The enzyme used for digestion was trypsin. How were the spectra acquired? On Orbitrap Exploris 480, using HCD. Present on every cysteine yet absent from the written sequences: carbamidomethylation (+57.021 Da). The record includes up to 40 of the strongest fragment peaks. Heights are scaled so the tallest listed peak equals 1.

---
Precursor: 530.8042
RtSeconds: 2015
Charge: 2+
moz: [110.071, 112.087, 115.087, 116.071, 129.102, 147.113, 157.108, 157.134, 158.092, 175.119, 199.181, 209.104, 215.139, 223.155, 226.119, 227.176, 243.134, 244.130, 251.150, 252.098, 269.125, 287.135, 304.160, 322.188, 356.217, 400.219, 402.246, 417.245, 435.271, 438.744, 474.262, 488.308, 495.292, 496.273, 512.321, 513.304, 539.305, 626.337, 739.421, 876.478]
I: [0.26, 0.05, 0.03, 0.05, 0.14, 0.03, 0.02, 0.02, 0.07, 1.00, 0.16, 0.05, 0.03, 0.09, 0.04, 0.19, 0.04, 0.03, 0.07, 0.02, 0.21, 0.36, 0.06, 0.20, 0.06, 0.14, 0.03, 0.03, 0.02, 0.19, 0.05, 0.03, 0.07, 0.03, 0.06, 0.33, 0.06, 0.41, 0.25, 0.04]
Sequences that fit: {"LAHISHAGVR": 0.99}
Formula: C46H77N17O12
Theoretical neutral mass: 1059.5938 Da
Order not fixed by the main ion series: A7-V9
Fragment matches: 110.07 [imm. H], 112.09 [imm. R-NH3], 157.11 [y1-H2O], 157.13 [a2], 158.09 [y1-NH3], 175.12 [y1], 209.10 [int(AH)], 223.16 [int(HI-CO)], 251.15 [int(HI)], 322.19 [b3], 402.25 [y4], 435.27 [b4], 438.74 [y8^2], 474.26 [y9^2], 539.31 [y5], 626.34 [y6], 739.42 [y7], 876.48 [y8]